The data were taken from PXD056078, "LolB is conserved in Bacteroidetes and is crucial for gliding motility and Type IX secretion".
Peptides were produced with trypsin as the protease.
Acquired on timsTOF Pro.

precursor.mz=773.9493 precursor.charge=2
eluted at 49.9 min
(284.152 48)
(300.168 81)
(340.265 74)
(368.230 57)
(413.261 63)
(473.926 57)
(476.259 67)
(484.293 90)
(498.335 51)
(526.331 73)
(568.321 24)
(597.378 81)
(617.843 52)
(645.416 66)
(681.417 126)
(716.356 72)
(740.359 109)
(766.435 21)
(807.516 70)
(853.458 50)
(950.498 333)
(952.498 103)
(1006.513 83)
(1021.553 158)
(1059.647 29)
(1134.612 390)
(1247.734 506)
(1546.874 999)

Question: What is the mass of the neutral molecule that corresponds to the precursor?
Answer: Taking the proton mass 1.00728 off the m/z and then multiplying by 2 gives 1545.884 Da.

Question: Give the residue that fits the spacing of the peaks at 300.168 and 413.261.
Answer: Spacing 113.093 -> leucine or isoleucine (L/I), residue mass 113.084.

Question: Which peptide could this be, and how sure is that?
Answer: WLLLAPIHLEEGR (confidence 0.90)

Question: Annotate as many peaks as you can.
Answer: 300.168 = b2, 413.261 = b3, 526.331 = b4, 597.378 = b5, 740.359 = y6, 807.516 = b7, 853.458 = y7, 950.498 = y8, 1021.553 = y9, 1134.612 = y10, 1247.734 = y11, 1546.874 = p

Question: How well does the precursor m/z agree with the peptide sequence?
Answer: Against the calculated m/z of 773.9407, the error is +11.2 ppm.